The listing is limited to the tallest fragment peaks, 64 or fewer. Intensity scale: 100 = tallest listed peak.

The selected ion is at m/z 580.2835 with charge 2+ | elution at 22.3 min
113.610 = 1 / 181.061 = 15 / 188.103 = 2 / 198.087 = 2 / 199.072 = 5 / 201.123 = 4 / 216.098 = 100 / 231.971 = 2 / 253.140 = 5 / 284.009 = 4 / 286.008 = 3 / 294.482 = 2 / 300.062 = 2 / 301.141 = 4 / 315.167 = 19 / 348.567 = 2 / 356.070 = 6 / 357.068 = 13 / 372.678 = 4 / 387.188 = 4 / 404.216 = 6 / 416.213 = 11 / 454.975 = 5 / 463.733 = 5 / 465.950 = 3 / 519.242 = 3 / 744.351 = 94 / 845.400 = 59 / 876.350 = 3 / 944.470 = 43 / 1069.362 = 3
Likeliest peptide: SQVTPQDQEK
Confidence: confident
Could also be: n/a
Modified residues: none
Explained intensity: 83%
Backbone bonds with an ion: 5 of 9
Source protein: Cleavage stimulation factor subunit 2 tau variant (CSTF2T, Q9H0L4)
Location: 567-576
Protein's organism: Homo sapiens
Residues the ladder does not order: S1-Q2, P5-Q6, Q8-K10
Assignments:
ion	m/z
y3	404.216
y4	519.242
y6	744.351
y6++	372.678
y7	845.400
y8	944.470
b2	216.098
b3	315.167
b4	416.213
y3-NH3	387.188
y8-H2O++	463.733
b2-H2O	198.087
b2-NH3	199.072
a2	188.103
internal VT	201.123

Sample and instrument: Taxon: Homo sapiens. Fragmentation used: HCD.